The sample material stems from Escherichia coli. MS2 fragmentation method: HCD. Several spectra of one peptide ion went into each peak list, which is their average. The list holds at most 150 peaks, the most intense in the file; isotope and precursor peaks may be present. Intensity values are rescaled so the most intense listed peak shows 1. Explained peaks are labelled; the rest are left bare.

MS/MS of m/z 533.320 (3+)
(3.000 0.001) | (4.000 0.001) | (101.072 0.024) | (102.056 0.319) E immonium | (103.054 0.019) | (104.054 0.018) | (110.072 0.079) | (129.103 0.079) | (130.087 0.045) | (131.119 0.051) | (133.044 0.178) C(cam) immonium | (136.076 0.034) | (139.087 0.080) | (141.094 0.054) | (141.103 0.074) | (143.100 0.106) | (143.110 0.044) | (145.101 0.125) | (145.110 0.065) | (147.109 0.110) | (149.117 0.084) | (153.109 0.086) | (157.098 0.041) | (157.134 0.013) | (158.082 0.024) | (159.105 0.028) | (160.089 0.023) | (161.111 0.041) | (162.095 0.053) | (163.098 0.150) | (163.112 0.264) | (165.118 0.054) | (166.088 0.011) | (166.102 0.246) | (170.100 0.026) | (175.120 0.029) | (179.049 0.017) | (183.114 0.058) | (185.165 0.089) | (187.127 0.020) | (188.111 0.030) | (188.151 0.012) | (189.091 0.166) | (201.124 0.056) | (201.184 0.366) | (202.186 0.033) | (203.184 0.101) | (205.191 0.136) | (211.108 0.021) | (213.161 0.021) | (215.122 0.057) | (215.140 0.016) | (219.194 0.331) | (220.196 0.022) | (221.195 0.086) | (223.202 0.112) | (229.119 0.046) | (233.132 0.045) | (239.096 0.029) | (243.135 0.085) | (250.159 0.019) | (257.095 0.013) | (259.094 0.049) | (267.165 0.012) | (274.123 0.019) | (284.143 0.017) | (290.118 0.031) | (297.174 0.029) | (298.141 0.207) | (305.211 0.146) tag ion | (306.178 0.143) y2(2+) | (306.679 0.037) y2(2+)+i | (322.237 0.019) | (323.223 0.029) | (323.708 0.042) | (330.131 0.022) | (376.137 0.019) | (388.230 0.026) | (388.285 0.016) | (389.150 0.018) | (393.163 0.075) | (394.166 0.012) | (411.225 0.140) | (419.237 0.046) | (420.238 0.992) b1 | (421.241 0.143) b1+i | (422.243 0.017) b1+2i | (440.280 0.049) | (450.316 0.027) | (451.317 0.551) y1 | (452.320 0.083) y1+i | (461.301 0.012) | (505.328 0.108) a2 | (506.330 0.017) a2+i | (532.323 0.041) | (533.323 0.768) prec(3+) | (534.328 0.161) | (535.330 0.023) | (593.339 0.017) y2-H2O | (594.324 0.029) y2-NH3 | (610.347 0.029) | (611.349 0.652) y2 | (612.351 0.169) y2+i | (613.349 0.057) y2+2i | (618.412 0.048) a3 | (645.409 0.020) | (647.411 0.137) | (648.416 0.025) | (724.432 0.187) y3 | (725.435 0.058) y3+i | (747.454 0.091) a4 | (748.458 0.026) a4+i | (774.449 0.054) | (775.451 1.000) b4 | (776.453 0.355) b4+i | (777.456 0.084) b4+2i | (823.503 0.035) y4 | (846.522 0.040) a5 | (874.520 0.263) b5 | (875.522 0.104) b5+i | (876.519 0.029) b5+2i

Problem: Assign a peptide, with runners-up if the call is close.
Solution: [iTRAQ8plex]-DILEVIC[Carbamidomethyl]K[iTRAQ8plex]
Reliability: 99%
Other possibilities: none found

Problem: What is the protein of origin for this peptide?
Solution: Cell division topological specificity factor (minE, P0A734), residues 45 to 52.

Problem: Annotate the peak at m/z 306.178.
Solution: m/z 306.178, ion y2(2+), the last 2 residues (CK), charge 2+.